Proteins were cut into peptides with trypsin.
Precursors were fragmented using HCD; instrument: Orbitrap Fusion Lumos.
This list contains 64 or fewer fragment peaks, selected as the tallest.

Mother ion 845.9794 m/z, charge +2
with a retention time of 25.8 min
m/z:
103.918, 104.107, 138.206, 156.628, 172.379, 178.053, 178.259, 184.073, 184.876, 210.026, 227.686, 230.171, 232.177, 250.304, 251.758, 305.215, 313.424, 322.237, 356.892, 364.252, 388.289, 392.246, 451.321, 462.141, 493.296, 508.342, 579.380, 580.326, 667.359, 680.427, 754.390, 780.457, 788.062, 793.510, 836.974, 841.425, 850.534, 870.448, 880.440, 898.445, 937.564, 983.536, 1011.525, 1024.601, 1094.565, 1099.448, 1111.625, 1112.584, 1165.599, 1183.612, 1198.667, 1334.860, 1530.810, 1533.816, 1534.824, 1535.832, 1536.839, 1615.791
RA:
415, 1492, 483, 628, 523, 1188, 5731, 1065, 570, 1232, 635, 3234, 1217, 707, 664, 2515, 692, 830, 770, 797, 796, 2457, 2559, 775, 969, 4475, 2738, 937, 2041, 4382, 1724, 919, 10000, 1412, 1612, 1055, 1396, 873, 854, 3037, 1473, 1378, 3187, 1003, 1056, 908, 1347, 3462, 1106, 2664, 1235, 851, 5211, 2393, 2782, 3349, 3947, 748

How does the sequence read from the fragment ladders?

The neutral mass is 1689.944 Da for the 2+ precursor at m/z 845.9794.

y series | from C-terminus | start H2O + H+ (19.018):
y1 451.321: +432.303 = K(+304.21)
y2 508.342: +57.021 = G
y3 579.380: +71.038 = A
y4 680.427: +101.047 = T
y5 793.510: +113.083 = L/I
y6 850.534: +57.024 = G
y7 937.564: +87.030 = S
y8 1024.601: +87.037 = S
y9 1111.625: +87.024 = S
y10 1198.667: +87.042 = S
End of the y ladder to MH+: 492.28 = a gap, perhaps G + M, or S + T, after taking off the terminal +304.21

Starting from a proton (1.007), the b series reads from the N-terminus:
b1 392.246: +391.239 = S with the terminal +304.21
b2 493.296: +101.050 = T
b3 580.326: +87.030 = S
b4 667.359: +87.033 = S
b5 754.390: +87.031 = S
b6 841.425: +87.035 = S
b7 898.445: +57.020 = G
b8 1011.525: +113.080 = L/I
b9 1112.584: +101.059 = T
b10 1183.612: +71.028 = A
From the last b ion to the whole peptide (MH+, less water): 489.33 = a gap, perhaps G + K(+304.21)

Answer: the peptide is [TMTpro]-STSSSSGLTAGK[TMTpro], with calculated mass 1689.939 Da. The ladders do not distinguish L from I.

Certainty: very strong
Assigned peaks: 451.321 is y1 | 508.342 is y2 | 579.380 is y3 | 680.427 is y4 | 793.510 is y5 | 850.534 is y6 | 937.564 is y7 | 1024.601 is y8 | 1111.625 is y9 | 1198.667 is y10 | 392.246 is b1 | 493.296 is b2 | 580.326 is b3 | 667.359 is b4 | 754.390 is b5 | 841.425 is b6 | 898.445 is b7 | 1011.525 is b8 | 1112.584 is b9 | 1183.612 is b10 | 880.440 is b7-H2O | 1094.565 is b9-H2O | 1165.599 is b10-H2O | 364.252 is a1 | 870.448 is a7 | 983.536 is a8 | 836.974 is parent-H2O(2+) | 305.215 is intact tag